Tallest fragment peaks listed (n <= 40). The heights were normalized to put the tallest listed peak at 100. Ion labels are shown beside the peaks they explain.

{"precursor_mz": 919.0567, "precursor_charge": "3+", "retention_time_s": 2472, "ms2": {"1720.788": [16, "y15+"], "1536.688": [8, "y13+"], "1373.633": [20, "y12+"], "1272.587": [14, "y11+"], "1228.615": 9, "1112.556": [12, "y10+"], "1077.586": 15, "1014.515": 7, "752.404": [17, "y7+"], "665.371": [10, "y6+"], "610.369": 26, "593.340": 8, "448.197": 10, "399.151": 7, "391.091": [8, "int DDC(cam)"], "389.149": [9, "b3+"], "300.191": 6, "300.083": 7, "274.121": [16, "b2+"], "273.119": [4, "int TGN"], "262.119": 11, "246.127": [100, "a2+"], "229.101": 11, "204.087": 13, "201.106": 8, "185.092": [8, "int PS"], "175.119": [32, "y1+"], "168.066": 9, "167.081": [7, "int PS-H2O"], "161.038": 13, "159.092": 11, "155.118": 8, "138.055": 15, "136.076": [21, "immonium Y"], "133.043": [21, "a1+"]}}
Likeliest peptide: C(cam)IDDC(cam)VTGNPSYTC(cam)SC(cam)LSGFTGKR (high)
PTMs: carbamidomethylation on C1, carbamidomethylation on C5, carbamidomethylation on C14 and carbamidomethylation on C16
Elemental formula: C111H175N33O41S4
Bonds covered: 10 of 23
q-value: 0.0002
Protein: Sushi, nidogen and EGF-like domain-containing protein 1 (SNED1, F6RXB8)
Position in protein: 284-307
Precursor neutral mass: 2754.148 Da

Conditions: The sample originates from Equus caballus. The sample: material: synovial fluid; health: osteochondrosis; extract: ProteoMiner low-abundance protein enrichment, on-bead tryptic digest. The peptides come from proteins digested with trypsin. MS/MS acquired on Q Exactive.